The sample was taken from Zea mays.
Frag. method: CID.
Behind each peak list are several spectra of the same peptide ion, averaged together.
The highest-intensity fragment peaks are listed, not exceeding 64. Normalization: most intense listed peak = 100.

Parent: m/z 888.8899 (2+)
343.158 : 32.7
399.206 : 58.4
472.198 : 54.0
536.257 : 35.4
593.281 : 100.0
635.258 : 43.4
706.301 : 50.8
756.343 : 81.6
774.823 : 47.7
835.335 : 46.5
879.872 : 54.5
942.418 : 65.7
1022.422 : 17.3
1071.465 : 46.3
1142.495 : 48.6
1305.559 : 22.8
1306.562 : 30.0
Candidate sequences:
- DINEYAEWYGHSHR: 99%
Modifications: none
Molecular formula: C79H105N23O25
Calculated monoisotopic mass: 1775.7652 Da
Matched intensity: 98%
Backbone bonds with an ion: 10 of 13
Stretches of unproven order: D1-I2, S12-R14
Peak annotations: b3 (343.16), y3 (399.21), b4 (472.20), y4 (536.26), y5 (593.28), b5 (635.26), b6 (706.30), y6 (756.34), y12++ (774.82), b7 (835.34), precursor-H2O++ (879.87), y7 (942.42), y8 (1071.47), y9 (1142.50), y10 (1305.56), y10 isotope (1306.56)